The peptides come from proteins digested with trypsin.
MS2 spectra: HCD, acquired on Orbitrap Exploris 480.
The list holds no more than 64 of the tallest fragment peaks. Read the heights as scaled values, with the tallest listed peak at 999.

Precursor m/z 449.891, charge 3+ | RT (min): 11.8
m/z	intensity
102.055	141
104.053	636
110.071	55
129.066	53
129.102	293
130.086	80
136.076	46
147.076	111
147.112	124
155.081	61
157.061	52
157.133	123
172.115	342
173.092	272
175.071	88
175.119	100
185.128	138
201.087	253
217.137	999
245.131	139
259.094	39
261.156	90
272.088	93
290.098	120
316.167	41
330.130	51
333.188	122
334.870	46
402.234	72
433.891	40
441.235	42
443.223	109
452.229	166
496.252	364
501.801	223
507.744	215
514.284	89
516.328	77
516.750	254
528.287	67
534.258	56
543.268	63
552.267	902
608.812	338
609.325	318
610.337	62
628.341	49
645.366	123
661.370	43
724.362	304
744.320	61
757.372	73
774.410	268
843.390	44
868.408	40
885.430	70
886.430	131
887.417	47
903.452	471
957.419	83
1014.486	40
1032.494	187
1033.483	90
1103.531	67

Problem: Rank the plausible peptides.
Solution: MLAEEEERVNK, 99%

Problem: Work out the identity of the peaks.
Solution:
a2 217.14
y9(2+) 552.27
imm(M) 104.05
y7 903.45
y10(2+) 608.81
y1-H2O 129.10
AE-CO internal 173.09
y6 774.41
y8(2+) 516.75
AE internal 201.09
y8-H2O(2+) 507.74
y8 1032.49
y7(2+) 452.23
imm(E) 102.06
b2 245.13
LA internal 185.13
y7-NH3 886.43
y1 147.11
LA-CO internal 157.13
y5 645.37
y7-H2O(2+) 443.22
y2 261.16
y1-NH3 130.09
y4 516.33
y9 1103.53
y9-H2O(2+) 543.27
AEE internal 330.13
y5-NH3 628.34
b3 316.17
y8-H2O 1014.49
EE internal 259.09
Apparently also in the isolation window: SSDLYTGR [z=2] - b2 175.07, y1 175.12, b3 290.10, y3 333.19, y4 496.25, y6 724.36